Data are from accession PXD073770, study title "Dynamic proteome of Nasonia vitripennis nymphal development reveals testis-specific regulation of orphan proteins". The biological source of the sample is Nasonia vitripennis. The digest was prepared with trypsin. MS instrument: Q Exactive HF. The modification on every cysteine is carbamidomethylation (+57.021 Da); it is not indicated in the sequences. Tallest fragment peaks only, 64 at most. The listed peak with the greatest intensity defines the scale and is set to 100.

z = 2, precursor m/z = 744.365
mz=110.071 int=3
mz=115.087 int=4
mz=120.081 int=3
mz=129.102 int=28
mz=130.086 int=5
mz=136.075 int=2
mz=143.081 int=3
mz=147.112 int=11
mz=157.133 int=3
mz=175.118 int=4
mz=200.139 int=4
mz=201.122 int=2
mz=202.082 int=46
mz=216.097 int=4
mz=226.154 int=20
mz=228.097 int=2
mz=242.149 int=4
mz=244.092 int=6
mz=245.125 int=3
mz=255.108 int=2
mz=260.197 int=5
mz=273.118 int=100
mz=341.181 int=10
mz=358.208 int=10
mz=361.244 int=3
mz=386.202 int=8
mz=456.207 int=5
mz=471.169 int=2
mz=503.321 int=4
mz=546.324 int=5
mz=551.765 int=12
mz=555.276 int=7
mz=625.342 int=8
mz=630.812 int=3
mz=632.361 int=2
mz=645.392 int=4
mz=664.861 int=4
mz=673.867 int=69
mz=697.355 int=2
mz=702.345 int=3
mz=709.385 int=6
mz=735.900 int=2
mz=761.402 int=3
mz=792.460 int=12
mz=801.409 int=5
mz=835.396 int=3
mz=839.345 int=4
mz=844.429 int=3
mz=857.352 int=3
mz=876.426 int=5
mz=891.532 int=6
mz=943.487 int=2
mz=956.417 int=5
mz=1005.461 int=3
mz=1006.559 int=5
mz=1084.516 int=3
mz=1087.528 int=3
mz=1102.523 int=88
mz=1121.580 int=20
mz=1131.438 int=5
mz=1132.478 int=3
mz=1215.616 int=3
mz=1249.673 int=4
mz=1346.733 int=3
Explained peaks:
* 129.102 = y1-H2O
* 130.086 = y1-NH3
* 147.112 = y1
* 201.122 = int(SL)
* 202.082 = b2
* 245.125 = a3
* 255.108 = b3-H2O
* 273.118 = b3
* 358.208 = a4
* 386.202 = b4
* 471.169 = int(PEDE)
* 503.321 = y5
* 551.765 = y10(2+)
* 632.361 = y6
* 761.402 = y7
* 839.345 = b8-NH3
* 876.426 = y8
* 1084.516 = y10-H2O
* 1102.523 = y10
* 1215.616 = y11
Likeliest peptide: SNAIPEDEEGSLVK
Confidence: almost certain, 98%
Mods: none
Chemical formula: C62H102N16O26
Calculated monoisotopic mass: 1486.7151 Da
Intensity explained: 55%
Likely also present: AAPKDDVFVNATIK (2+), giving b2 143.081, y2 260.197, y3 361.244, y5 546.324, y6 645.392, b7 697.355, y7 792.460, y8 891.532, b9 943.487, y9 1006.559, y10 1121.580, y11 1249.673, y12 1346.733